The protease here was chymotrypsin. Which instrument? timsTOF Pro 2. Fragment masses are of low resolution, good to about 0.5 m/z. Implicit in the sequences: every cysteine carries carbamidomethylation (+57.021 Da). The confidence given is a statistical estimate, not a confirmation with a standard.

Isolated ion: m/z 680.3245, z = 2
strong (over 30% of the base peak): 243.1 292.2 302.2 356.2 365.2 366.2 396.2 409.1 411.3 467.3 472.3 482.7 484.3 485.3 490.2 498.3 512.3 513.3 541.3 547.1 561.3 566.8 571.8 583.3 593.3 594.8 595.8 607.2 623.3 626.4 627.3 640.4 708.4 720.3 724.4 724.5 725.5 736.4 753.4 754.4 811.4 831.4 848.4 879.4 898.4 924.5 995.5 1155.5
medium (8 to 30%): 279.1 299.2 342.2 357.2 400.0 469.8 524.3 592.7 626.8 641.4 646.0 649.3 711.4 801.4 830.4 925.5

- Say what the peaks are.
    365.2 y2 +CW
  607.2 y5 +GNA
  720.3 y6 +I
  848.4 y7 +Q
  356.2 b4
  512.3 b6 +GV
  640.4 b7 +Q
  753.4 b8 +I
  924.5 b10 +GN
  995.5 b11 +A
  1155.5 b12 +C
  830.4 y7-H2O
  396.2 b5-NH3
  513.3 b6 13C
  641.4 b7 13C
  754.4 b8 13C
  925.5 b10 13C

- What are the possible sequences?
  VGQAGVQIGNACW 0.99

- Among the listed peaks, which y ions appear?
  y2, y5, y6 and y7.

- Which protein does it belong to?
  Tubulin alpha-1A chain (TUBA1A, Q71U36), residues 9 to 21; it is shared, with other genes numbering 5.